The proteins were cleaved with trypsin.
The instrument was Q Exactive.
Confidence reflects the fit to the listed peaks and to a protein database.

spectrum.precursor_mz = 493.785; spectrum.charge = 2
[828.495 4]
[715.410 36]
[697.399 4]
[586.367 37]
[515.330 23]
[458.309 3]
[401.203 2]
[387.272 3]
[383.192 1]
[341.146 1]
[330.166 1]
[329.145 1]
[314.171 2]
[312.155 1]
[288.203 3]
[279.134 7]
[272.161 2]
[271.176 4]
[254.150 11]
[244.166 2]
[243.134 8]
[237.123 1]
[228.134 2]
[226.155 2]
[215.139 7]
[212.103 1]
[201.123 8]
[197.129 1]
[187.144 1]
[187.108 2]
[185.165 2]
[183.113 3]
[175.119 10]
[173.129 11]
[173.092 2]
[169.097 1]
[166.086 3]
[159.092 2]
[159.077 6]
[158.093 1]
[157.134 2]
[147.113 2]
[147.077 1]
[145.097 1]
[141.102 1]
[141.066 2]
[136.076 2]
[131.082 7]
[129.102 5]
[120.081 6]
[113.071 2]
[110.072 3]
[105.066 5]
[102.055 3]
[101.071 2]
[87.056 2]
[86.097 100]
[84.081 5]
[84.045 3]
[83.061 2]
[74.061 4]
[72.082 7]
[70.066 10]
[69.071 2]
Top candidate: ASIEAGAVIR [firm]
Chemical formula: C42H75N13O14 | Monoisotopic mass: 985.5556 Da | Share of listed intensity explained: 79% | Bonds covered: 8 of 9 | Neutral mass: 985.555 Da | Residues the ladder does not order: A1-S2
Fragment matches: 72.082 is immonium V, 84.045 is immonium E-H2O, 86.097 is immonium L/I, 102.055 is immonium E, 131.082 is a2, 141.066 is b2-H2O, 158.093 is y1-NH3, 159.077 is b2, 173.129 is SI-CO internal, 175.119 is y1, 183.113 is SI-H2O internal, 201.123 is SI internal, 215.139 is IE-CO internal, 228.134 is GAV internal, 243.134 is IE internal, 244.166 is a3, 254.150 is b3-H2O, 271.176 is y2-NH3, 272.161 is b3, 288.203 is y2, 312.155 is SIE-H2O internal, 314.171 is IEA internal, 329.145 is EAGA internal, 330.166 is SIE internal, 383.192 is b4-H2O, 387.272 is y3, 401.203 is b4, 458.309 is y4, 515.330 is y5, 586.367 is y6, 697.399 is y7-H2O, 715.410 is y7, 828.495 is y8